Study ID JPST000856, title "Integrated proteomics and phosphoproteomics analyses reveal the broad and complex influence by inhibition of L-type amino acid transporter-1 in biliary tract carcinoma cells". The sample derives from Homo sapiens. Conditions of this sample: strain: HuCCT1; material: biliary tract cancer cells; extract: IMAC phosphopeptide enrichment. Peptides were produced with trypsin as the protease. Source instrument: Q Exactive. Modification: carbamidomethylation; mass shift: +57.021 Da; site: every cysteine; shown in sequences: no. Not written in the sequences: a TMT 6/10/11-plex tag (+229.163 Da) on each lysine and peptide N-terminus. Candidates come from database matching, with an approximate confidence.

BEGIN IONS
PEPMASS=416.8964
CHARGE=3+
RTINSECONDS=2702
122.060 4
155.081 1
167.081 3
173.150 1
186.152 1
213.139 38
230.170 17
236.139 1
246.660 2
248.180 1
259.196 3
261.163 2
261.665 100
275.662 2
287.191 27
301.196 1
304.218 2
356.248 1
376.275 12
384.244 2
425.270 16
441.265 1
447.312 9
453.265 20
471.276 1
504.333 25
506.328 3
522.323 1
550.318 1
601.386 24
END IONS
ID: GPS[+79.9663]PPGAK
Probability correct: 99%
Other possibilities: none
Mods: phosphorylation on S3; Molecular formula: C47[13C]8H92N11[15N]2O17P; Precursor error: -0.6 ppm; Cleavages seen: 6 of 7; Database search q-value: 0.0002; Protein: ATPase WRNIP1 (WRNIP1, Q96S55); Location: 63-70; Protein's organism: Homo sapiens; Measured neutral mass: 1247.667 Da; Order not shown by the fragments: S3-P4
Fragment matches:
- y1, 376.275
- y2, 447.312
- y3, 504.333
- y4, 601.386
- y4++, 301.196
- b1, 287.191
- b2, 384.244
- b3-H3PO4, 453.265
- b4-H3PO4, 550.318
- a1, 259.196
- a2, 356.248
- cleaved tag, 230.170